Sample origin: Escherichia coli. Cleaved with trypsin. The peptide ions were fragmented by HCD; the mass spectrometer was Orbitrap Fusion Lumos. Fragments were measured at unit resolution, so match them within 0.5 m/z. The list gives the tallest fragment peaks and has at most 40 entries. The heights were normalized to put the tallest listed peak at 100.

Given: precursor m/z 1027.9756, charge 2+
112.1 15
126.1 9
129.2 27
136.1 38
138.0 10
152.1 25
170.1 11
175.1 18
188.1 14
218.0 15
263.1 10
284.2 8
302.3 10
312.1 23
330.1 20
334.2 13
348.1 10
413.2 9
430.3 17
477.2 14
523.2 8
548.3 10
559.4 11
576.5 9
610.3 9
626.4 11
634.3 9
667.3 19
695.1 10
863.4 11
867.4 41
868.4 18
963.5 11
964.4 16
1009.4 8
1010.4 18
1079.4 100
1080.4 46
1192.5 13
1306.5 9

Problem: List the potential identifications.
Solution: KTAEEW[+3.9949]NIPDAEGYANSR 0.90

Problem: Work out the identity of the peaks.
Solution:
175.1	y1
610.3	y5
667.3	y6
867.4	y8
1079.4	y10
1192.5	y11
1306.5	y12
430.3	b4
559.4	b5
863.4	b7
284.2	b3-NH3
413.2	b4-NH3
136.1	imm Y
868.4	y8 13C
1080.4	y10 13C

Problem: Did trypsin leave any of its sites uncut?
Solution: The sequence shows 1: after K1.